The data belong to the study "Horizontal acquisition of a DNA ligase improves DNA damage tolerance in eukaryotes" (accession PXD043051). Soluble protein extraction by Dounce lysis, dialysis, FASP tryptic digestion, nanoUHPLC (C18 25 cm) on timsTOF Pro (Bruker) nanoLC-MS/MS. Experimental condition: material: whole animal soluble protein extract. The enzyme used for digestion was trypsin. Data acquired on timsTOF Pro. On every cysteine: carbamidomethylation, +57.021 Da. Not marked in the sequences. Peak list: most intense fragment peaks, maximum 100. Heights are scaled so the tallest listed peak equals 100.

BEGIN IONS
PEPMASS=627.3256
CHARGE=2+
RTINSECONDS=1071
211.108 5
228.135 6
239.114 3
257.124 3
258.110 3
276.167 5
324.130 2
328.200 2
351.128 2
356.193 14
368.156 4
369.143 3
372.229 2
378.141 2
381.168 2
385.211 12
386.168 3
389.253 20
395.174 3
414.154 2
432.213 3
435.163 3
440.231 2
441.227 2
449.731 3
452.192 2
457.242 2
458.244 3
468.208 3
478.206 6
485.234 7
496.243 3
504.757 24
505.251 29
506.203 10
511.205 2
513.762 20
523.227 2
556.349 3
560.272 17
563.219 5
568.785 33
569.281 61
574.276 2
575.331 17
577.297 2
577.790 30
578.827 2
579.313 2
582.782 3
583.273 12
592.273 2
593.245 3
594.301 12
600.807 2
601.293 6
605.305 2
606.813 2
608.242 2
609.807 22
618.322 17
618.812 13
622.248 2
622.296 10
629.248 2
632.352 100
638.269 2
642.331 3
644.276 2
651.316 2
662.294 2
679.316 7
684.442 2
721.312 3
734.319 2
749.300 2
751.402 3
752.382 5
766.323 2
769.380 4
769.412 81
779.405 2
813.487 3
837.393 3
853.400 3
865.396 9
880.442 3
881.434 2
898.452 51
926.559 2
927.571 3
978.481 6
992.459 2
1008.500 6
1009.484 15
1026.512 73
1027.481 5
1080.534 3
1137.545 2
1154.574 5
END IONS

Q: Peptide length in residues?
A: Length: 10 residues.

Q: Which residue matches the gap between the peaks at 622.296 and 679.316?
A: Spacing 57.020 -> glycine (G), residue mass 57.021.

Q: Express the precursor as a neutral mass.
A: 1252.637 Da; that is (m/z − 1.00728) times 2.

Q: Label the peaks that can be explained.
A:
276.167 y2 +TR
389.253 y3 +L
575.331 y4 +W
632.352 y5 +G
769.412 y6 +H
385.211 y6++
898.452 y7 +E
449.731 y7++
1026.512 y8 +Q
513.762 y8++
1154.574 y9 +Q
577.790 y9++
228.135 b2 +VQ
356.193 b3 +Q
485.234 b4 +E
622.296 b5 +H
679.316 b6 +G
865.396 b7 +W
978.481 b8 +L
372.229 y3-NH3
751.402 y6-H2O
752.382 y6-NH3
880.442 y7-H2O
881.434 y7-NH3
1008.500 y8-H2O
1009.484 y8-NH3
504.757 y8-H2O++
505.251 y8-NH3++
1137.545 y9-NH3
568.785 y9-H2O++
569.281 y9-NH3++
211.108 b2-NH3
468.208 b4-NH3
662.294 b6-NH3
328.200 a3
457.242 a4
594.301 a5
618.322 prec-H2O++
618.812 prec-NH3++
257.124 QQ internal
258.110 QE internal
324.130 EHG internal
368.156 QQE-H2O internal
381.168 HGW internal
386.168 QQE internal
452.192 QEHG internal
458.244 GWLT internal
523.227 QQEH internal

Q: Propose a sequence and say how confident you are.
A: VQQEHGWLTR
Estimated probability: 0.99

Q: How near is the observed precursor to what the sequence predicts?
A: Calc. m/z 627.3229, error +4.3 ppm.